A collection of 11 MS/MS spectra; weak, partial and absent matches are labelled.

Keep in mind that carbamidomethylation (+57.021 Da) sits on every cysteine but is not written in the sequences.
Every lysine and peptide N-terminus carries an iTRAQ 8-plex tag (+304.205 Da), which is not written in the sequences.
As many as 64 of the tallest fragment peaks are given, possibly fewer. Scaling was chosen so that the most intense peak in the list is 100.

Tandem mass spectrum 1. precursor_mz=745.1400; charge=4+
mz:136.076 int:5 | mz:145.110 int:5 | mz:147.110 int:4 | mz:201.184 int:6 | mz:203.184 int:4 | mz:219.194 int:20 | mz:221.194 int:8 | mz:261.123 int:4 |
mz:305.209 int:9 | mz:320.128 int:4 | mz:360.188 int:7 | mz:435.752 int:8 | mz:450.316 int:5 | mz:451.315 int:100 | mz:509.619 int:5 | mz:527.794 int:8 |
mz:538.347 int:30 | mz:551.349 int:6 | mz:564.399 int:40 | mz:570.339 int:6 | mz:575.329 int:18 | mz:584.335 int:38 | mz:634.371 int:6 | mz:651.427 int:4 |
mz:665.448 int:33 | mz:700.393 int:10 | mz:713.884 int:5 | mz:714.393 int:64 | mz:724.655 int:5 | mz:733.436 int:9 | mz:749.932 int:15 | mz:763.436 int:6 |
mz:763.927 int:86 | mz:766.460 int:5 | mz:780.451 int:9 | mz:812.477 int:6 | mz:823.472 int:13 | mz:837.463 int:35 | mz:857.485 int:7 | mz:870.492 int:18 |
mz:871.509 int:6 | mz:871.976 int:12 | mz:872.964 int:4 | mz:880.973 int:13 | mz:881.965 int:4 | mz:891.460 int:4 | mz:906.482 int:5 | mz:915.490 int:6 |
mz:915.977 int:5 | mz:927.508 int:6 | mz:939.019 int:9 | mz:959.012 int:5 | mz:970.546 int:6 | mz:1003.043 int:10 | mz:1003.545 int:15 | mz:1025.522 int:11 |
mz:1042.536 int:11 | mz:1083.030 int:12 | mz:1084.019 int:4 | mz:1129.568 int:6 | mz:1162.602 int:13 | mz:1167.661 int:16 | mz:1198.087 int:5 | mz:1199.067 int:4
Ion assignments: 451.315 = y1+ +K | 564.399 = y2+ +I | 665.448 = y3+ +T | 812.477 = y4+ +M[+15.9949] | 927.508 = y5+ +D | 1042.536 = y6+ +D | 1129.568 = y7+ +S | 634.371 = b3+ +SLE | 733.436 = b4+ +V | 870.492 = b5+ +H | 435.752 = b5++ | 527.794 = b7++ +PS | 1167.661 = b8+ +L | 584.335 = b8++ | 714.393 = b10++ +PY | 763.927 = b11++ +V | 837.463 = b12++ +F | 880.973 = b13++ +S | 1025.522 = b16++ +SSD | 1083.030 = b17++ +D | 575.329 = b8-H2O++ | 871.976 = b13-H2O++ | 915.490 = b14-H2O++ | 959.012 = b15-H2O++ | 261.123 = internal PY | 360.188 = internal PYV | 136.076 = imm(Y) | 305.209 = tag ion
Suggested sequence: SLEVHPSLPYVFSSSDDM[+15.9949]TIK via the M+1 peak
Estimated confidence: secure
Modified residues: oxidation on M18
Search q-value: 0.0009
From protein: Beta'-coat protein (PTTT1_LOCUS12462, A0A8J9X1M2)
Measured neutral mass: 2976.531 Da (M+1 peak)

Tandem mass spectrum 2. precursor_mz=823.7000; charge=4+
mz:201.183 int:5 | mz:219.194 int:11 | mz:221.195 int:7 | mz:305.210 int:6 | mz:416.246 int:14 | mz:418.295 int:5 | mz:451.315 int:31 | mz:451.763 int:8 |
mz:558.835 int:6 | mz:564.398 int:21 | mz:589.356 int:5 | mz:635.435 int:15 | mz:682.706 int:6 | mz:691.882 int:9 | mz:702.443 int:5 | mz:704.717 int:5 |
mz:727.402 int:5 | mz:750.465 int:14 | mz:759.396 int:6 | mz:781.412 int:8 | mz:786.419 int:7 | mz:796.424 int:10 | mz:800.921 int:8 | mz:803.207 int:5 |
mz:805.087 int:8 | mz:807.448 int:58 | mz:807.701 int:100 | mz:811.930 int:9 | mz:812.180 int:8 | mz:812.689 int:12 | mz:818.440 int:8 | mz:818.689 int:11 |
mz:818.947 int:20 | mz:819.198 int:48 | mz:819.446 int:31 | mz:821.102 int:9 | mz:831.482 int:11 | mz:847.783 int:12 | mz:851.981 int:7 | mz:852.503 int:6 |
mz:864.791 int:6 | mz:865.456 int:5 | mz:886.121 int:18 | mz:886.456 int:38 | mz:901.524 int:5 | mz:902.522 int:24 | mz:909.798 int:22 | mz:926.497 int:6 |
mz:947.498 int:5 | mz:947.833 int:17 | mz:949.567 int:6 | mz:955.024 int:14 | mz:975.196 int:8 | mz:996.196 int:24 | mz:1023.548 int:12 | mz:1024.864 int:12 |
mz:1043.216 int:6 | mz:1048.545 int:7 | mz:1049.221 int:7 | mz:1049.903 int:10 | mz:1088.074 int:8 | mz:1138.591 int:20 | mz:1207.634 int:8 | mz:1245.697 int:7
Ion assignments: 451.315 = y1+ +K | 564.398 = y2+ +L | 635.435 = y3+ +A | 750.465 = y4+ +D | 949.567 = y6+ +AQ | 955.024 = y14++ | 1023.548 = y15++ +H | 682.706 = y15+++ | 1088.074 = y16++ +E | 1138.591 = y17++ +T | 759.396 = y17+++ | 589.356 = b4+ | 702.443 = b5+ +L | 831.482 = b6+ +E | 902.522 = b7+ +A | 1245.697 = b10+ +ITE | 691.882 = b11++ +H | 727.402 = b12++ +A | 800.921 = b13++ +M[+15.9949] | 704.717 = b17+++ | 781.412 = b19+++ +TE | 805.087 = b20+++ +A | 847.783 = b21+++ +Q | 886.121 = b22+++ +D | 909.798 = b23+++ +A | 947.498 = b24+++ +L | 926.497 = b15-H2O++ | 807.448 = parent-CH4SO++++ | 818.947 = parent-H2O++++ | 819.198 = parent-NH3++++ | 305.210 = tag ion | 807.701 = parent-CH4SO++++ iso1 | 819.446 = parent-NH3++++ iso1 | 886.456 = b22+++ iso1 | 947.833 = b24+++ iso1
Suggested sequence: GVAGLEAITEHAM[+15.9949]LRLETEAQDALK via the M+1 peak
Estimated confidence: secure
Modified residues: oxidation on M13
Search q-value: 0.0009
From protein: Acyl-coenzyme A dehydrogenase (PHATRDRAFT_11014, B7FTR6)
Measured neutral mass: 3290.771 Da (M+1 peak)

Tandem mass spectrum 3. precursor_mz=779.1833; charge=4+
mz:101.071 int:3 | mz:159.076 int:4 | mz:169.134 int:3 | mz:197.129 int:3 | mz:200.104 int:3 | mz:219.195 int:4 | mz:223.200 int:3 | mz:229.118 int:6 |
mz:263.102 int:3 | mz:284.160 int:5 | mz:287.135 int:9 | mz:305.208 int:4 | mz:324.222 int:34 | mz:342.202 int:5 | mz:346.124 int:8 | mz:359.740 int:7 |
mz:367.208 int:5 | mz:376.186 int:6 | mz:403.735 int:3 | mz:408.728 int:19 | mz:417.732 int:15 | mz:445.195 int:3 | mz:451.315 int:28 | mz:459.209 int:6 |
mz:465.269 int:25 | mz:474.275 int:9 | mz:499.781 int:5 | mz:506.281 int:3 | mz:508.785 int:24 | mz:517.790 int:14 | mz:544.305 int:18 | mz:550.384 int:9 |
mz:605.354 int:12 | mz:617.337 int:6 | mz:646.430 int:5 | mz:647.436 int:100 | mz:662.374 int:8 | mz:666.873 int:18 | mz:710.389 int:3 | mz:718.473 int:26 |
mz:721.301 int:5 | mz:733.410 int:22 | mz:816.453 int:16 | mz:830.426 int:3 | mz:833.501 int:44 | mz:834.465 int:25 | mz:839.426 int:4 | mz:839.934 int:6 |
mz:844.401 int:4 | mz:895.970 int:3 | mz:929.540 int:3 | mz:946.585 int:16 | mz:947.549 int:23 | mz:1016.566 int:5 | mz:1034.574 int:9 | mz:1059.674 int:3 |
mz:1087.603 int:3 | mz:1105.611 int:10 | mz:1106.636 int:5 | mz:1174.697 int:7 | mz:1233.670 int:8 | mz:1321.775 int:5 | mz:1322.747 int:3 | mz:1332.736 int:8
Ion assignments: 451.315 = y1+ +K | 550.384 = y2+ +V | 647.436 = y3+ +P | 324.222 = y3++ | 718.473 = y4+ +A | 359.740 = y4++ | 833.501 = y5+ +D | 946.585 = y6+ +L | 1059.674 = y7+ +L | 1174.697 = y8+ +D | 506.281 = b3+ +SGG | 605.354 = b4+ +V | 662.374 = b5+ +G | 733.410 = b6+ +A | 834.465 = b7+ +T | 947.549 = b8+ +I | 1034.574 = b9+ +S | 1105.611 = b10+ +A | 1233.670 = b11+ +Q | 1332.736 = b12+ +V | 816.453 = b7-H2O+ | 929.540 = b8-H2O+ | 1016.566 = b9-H2O+ | 1087.603 = b10-H2O+ | 159.076 = internal SA | 169.134 = internal PV-CO | 197.129 = internal PV | 200.104 = internal AQ | 229.118 = internal DL | 263.102 = internal FD | 287.135 = internal SAQ | 342.202 = internal DLL | 346.124 = internal SEE | 376.186 = internal LFD | 459.209 = internal SEEL | 101.071 = imm(Q)
Suggested sequence: SGGVGATISAQVSEELFDLLDAPVK via the M+2 peak
Estimated confidence: secure
Modified residues: only the fixed ones
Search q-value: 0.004
From protein: Transketolase-like pyrimidine-binding domain-containing protein (PTTT1_LOCUS10508, A0A8J9SH34)
Measured neutral mass: 3112.704 Da (M+2 peak)

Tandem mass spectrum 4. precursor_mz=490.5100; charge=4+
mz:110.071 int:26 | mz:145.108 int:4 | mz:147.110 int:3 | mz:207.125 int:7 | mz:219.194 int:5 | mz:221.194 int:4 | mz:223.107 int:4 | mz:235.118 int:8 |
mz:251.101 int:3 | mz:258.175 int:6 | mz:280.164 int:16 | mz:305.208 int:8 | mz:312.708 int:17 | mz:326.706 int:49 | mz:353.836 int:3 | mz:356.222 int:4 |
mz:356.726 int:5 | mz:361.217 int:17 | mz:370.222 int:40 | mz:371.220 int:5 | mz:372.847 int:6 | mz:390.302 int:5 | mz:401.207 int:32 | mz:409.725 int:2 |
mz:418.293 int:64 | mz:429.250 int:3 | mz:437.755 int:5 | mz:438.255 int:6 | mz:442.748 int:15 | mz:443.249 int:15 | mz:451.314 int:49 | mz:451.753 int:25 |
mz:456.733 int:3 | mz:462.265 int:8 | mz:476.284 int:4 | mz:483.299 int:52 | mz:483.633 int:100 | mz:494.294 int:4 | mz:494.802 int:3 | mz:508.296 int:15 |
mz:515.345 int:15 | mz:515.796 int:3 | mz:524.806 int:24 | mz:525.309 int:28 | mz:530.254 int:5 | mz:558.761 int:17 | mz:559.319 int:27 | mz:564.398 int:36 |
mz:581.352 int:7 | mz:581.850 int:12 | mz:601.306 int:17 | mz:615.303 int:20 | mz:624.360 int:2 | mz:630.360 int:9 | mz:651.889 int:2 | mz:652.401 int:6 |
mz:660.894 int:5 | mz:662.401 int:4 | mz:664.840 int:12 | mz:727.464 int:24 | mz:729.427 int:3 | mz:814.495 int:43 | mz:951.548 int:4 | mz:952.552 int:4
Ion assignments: 462.265 = y4+ | 559.319 = y5+ +P | 280.164 = y5++ | 630.360 = y6+ +A | 729.427 = y7+ +V | 456.733 = b5++ | 530.254 = b6++ +M[+15.9949] | 353.836 = b6+++ | 558.761 = b7++ +G | 372.847 = b7+++ | 615.303 = b8++ +I | 664.840 = b9++ +V | 110.071 = imm(H)
Suggested sequence: HFDHAM[+15.9949]GIVAPSSLR via the M+1 peak
Estimated confidence: secure
Modified residues: oxidation on M6
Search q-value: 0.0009
From protein: Cell division cycle protein 48 (sCdc48, B7G1T3)
Measured neutral mass: 1958.011 Da (M+1 peak)

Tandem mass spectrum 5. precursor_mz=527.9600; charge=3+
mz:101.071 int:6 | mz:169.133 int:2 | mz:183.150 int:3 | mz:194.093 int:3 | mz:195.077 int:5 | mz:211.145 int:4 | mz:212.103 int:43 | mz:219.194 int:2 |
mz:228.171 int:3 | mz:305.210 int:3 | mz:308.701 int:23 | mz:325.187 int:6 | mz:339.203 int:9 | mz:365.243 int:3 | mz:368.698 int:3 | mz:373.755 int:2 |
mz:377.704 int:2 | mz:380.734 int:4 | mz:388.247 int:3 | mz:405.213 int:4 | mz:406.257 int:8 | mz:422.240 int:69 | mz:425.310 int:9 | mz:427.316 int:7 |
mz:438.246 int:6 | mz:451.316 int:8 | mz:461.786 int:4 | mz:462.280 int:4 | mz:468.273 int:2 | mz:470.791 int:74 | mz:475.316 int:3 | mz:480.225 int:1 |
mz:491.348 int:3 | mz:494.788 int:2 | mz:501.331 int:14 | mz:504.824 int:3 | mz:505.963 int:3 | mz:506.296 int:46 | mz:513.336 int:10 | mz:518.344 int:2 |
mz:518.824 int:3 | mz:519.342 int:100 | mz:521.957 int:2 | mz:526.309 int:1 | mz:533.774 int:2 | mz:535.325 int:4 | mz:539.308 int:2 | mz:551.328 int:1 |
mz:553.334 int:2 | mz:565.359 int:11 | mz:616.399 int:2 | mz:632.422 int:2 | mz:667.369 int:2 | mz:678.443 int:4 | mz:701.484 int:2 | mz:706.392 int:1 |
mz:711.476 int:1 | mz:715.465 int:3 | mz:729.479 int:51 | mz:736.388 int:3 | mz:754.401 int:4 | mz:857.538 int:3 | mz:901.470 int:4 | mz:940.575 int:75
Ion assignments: -
Suggested sequence: no confident match
Measured neutral mass: 1580.858 Da

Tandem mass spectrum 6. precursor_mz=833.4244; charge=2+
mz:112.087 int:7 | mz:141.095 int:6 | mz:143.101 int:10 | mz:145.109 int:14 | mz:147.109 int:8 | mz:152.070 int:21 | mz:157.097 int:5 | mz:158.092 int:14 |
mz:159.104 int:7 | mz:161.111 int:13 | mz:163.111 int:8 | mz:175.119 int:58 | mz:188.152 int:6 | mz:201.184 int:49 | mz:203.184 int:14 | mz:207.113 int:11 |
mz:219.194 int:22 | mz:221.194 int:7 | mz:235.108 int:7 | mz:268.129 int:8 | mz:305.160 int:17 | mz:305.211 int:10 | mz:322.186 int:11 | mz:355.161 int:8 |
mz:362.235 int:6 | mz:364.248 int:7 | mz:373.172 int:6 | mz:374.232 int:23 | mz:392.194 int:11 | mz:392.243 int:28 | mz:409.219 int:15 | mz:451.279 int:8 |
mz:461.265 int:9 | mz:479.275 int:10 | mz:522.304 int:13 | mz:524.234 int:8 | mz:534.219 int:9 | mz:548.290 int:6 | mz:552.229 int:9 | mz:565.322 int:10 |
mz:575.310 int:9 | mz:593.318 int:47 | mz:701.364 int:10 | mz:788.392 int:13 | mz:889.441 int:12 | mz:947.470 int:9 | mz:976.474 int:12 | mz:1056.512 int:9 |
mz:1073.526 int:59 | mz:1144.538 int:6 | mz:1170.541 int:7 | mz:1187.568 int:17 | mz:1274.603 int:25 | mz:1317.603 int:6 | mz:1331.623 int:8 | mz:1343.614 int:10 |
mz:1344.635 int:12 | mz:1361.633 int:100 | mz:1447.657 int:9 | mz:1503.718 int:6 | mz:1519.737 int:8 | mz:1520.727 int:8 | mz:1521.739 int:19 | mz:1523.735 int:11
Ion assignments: -
Suggested sequence: no reliable match
Measured neutral mass: 1664.834 Da

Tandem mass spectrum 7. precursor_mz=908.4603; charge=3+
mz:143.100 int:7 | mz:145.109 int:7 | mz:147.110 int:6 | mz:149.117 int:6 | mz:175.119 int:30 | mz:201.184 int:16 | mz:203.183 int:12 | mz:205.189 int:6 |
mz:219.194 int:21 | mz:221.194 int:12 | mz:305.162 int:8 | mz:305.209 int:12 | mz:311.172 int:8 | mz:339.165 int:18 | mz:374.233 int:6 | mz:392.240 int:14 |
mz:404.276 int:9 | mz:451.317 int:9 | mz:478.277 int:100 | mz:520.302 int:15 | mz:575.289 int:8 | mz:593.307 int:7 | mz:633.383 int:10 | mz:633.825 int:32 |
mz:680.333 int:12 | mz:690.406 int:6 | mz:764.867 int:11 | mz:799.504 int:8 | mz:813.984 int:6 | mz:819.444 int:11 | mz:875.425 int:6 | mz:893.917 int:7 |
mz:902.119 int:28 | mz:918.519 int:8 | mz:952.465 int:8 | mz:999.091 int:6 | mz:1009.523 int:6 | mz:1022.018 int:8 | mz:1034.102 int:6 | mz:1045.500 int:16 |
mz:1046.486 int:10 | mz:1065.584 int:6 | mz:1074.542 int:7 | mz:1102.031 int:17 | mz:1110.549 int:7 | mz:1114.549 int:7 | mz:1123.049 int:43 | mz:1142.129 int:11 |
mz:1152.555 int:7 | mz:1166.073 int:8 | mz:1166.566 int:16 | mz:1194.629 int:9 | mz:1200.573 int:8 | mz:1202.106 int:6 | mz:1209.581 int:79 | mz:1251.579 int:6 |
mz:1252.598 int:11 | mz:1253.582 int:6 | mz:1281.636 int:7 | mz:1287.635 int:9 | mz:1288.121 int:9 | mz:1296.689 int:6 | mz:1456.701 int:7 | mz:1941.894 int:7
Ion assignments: 175.119 = y1+ +R | 478.277 = y4+ +GVF | 593.307 = y5+ +D | 680.333 = y6+ +S | 1110.549 = y10+ | 633.825 = y11++ +R | 764.867 = y13++ +FD | 952.465 = y16++ +VFE | 1045.500 = y18++ +GE | 1102.031 = y19++ +L | 1166.073 = y20++ +Q | 392.240 = b1+ +S | 520.302 = b2+ +Q | 633.383 = b3+ +L | 690.406 = b4+ +G | 819.444 = b5+ +E | 918.519 = b6+ +V | 1065.584 = b7+ +F | 1194.629 = b8+ +E | 1456.701 = b10+ +FD | 1022.018 = b15++ | 1123.049 = b17++ +SD | 305.162 = y2-NH3+ | 575.289 = y5-H2O+ | 893.917 = y15-H2O++ | 1114.549 = b17-NH3++ | 902.119 = parent-H2O+++ | 1166.566 = y20++ iso1
Suggested sequence: SQLGEVFEFDRTSLESDGVFR via the M+1 peak
Estimated confidence: secure
Modified residues: only the fixed ones
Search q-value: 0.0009
From protein: Photosystem II CP47 reaction center protein (psbB, A0A6B9XNA4)
Measured neutral mass: 2722.359 Da (M+1 peak)

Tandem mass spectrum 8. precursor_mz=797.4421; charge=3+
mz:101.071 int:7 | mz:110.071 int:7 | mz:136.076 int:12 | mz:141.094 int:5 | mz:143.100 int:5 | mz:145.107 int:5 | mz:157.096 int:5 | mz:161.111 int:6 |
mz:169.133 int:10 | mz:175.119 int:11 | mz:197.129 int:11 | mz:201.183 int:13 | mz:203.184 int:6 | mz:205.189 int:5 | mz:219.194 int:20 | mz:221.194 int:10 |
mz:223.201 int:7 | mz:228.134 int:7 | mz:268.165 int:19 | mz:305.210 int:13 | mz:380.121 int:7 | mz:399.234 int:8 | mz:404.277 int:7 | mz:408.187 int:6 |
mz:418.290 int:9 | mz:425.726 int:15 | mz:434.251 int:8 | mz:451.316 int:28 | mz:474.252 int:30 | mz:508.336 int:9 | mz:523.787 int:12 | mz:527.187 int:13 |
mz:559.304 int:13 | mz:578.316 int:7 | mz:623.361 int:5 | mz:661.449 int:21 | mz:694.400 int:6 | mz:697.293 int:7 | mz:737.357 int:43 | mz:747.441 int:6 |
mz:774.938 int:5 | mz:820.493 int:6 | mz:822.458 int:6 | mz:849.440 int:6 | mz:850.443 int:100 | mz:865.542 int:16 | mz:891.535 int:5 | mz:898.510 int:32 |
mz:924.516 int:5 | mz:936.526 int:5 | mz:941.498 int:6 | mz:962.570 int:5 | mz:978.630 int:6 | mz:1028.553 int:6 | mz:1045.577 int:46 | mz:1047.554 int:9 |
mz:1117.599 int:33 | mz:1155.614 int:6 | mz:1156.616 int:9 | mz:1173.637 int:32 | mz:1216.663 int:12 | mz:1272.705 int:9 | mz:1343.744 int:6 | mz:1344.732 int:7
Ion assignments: 175.119 = y1+ +R | 399.234 = y7++ | 898.510 = y8+ +T | 1045.577 = y9+ +F | 1173.637 = y10+ +Q | 1272.705 = y11+ +V | 1343.744 = y12+ +A | 434.251 = b1+ +E | 737.357 = b4+ +SSE | 850.443 = b5+ +L | 1117.599 = b8+ +PVA | 1216.663 = b9+ +V | 1344.732 = b10+ +Q | 1155.614 = y10-H2O+ | 1156.616 = y10-NH3+ | 578.316 = y10-H2O++ | 1028.553 = b7-H2O+ | 169.133 = internal PV-CO | 197.129 = internal PV | 228.134 = internal VQ | 268.165 = internal PVA | 101.071 = imm(Q) | 305.210 = tag ion
Suggested sequence: ESSELPVAVQFTPNQLVAR via the M+1 peak
Estimated confidence: secure
Modified residues: only the fixed ones
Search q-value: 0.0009
From protein: Bromo domain-containing protein (PHATRDRAFT_44609, B7FUN5)
Measured neutral mass: 2389.304 Da (M+1 peak)

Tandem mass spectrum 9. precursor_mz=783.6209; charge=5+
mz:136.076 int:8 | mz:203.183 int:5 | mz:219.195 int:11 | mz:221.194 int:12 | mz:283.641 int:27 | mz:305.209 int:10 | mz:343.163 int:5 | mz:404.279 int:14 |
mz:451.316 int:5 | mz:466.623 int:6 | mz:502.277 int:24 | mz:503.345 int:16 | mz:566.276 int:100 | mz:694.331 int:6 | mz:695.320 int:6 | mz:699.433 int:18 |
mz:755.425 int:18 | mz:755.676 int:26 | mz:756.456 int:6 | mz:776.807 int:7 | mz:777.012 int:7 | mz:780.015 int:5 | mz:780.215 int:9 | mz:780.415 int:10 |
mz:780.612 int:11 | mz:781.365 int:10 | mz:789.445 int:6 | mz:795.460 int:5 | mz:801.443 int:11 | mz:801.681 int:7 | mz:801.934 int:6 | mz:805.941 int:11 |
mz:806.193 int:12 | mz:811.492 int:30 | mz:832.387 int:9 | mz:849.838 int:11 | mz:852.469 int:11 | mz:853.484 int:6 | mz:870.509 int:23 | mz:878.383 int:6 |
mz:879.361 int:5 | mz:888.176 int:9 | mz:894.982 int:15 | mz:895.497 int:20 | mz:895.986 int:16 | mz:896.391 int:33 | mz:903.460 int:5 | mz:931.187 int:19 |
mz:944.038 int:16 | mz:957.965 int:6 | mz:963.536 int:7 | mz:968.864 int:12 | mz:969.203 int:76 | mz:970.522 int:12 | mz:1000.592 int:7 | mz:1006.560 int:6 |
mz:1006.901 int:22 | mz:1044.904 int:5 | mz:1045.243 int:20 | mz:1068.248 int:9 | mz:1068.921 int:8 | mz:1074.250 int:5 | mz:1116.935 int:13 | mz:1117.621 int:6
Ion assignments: 566.276 = y4+ | 283.641 = y4++ | 694.331 = y5+ +Q | 781.365 = y6+ +S | 896.391 = y7+ +N[+0.9840] | 957.965 = y13++ | 404.279 = b1+ +V | 503.345 = b2+ +V | 795.460 = b4+ +YE | 852.469 = b5+ +G | 699.433 = b7++ +LK | 756.456 = b9++ +GG | 870.509 = b11++ +LD | 944.038 = b12++ +F | 1000.592 = b13++ +L | 811.492 = b14+++ +K | 849.838 = b15+++ +D | 888.176 = b16+++ +D | 931.187 = b17+++ +E | 969.203 = b18+++ +N | 1006.901 = b19+++ +I | 1045.243 = b20+++ +N[+0.9840] | 1074.250 = b21+++ +S | 1116.935 = b22+++ +Q | 502.277 = y4-CH4SO+ | 832.387 = y7-CH4SO+ | 878.383 = y7-H2O+ | 879.361 = y7-NH3+ | 780.015 = parent-H2O^5 | 780.215 = parent-NH3^5 | 343.163 = internal NIN[+0.9840] | 136.076 = imm(Y) | 780.415 = parent-NH3^5 iso1 | 780.612 = parent-NH3^5 iso2
Suggested sequence: VVYEGLKGGLDFLKDDENIN[+0.9840]SQPFM[+15.9949]R
Estimated confidence: favoured
Lower-ranked matches: VVYEGLKGGLDFLKDDENINSQ[+0.9840]PFM[+15.9949]R [outside chance]
The fragments leave the site open.
From protein: Ribulose bisphosphate carboxylase large chain (rbcL, Q9TK52)
Measured neutral mass: 3913.068 Da

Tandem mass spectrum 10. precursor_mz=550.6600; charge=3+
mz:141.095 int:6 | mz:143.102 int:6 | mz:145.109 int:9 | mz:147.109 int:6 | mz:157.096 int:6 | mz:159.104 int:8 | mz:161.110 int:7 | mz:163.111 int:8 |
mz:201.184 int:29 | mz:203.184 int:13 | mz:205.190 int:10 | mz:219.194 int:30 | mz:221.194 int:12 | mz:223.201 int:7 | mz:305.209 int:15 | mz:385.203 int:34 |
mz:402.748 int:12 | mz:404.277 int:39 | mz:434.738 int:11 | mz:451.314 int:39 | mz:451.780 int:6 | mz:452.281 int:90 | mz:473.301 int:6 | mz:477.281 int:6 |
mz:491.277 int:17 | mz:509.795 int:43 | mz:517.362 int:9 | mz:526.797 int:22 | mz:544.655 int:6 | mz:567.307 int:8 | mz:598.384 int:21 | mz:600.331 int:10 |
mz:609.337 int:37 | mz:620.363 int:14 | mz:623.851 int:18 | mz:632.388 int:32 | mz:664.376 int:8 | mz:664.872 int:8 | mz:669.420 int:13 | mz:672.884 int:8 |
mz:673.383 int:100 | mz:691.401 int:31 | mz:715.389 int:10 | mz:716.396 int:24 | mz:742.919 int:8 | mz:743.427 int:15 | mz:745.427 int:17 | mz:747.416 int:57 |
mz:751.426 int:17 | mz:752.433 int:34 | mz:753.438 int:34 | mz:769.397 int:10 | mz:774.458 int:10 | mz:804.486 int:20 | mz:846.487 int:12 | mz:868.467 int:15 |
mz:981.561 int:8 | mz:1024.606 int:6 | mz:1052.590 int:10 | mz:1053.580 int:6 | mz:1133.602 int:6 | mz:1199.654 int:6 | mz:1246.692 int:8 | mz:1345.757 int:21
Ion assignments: -
Suggested sequence: none found
Measured neutral mass: 1648.958 Da

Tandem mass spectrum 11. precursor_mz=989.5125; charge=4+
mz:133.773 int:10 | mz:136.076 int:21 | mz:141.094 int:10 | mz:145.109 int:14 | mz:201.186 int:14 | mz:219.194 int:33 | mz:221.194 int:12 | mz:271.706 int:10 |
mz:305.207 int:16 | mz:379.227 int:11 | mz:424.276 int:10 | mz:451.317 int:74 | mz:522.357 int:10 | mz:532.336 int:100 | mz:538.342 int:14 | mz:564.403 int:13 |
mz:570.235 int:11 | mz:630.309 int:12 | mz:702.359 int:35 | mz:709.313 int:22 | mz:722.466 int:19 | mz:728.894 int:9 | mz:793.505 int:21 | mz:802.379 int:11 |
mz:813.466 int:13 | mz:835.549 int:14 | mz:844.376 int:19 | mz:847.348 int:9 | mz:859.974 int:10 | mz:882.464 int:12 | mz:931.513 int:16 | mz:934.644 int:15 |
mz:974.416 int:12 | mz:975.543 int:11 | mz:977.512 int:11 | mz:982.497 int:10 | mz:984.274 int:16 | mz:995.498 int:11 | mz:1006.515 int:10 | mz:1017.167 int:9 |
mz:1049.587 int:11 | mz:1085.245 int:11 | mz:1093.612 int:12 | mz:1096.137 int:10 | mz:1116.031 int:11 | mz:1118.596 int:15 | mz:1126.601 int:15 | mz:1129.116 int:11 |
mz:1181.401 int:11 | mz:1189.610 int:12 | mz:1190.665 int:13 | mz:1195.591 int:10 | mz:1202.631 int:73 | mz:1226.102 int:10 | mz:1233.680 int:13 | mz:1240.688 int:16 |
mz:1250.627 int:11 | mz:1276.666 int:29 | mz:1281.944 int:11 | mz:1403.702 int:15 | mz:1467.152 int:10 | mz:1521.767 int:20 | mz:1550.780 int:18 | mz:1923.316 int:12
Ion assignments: 451.317 = y1+ +K | 564.403 = y2+ +L | 722.466 = y4+ +AS | 793.505 = y5+ +A | 1093.612 = y8+ +NDA | 1118.596 = y18++ | 1202.631 = y20++ +PA | 532.336 = b3+ +AGV | 813.466 = b6+ +PPS | 1126.601 = b9+ +PSE | 1403.702 = b11+ +NY | 1550.780 = b12+ +F | 882.464 = y14-H2O++ | 570.235 = internal PIDED | 136.076 = imm(Y)
Suggested sequence: AGVPPSPSENYFPAPIDEDVLTM[+15.9949]LNDAAASLK via the M+1 peak
Estimated confidence: probable
Modified residues: oxidation on M23
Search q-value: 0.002
From protein: Protein translocase subunit SecA (secA, B7FNY2)
Measured neutral mass: 3954.021 Da (M+1 peak)

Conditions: The sample material stems from Phaeodactylum tricornutum. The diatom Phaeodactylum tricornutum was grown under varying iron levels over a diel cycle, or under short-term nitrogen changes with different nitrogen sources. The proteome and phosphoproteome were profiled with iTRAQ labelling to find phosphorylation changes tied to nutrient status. The digest was prepared with trypsin. The measurements were made on LTQ Orbitrap Velos.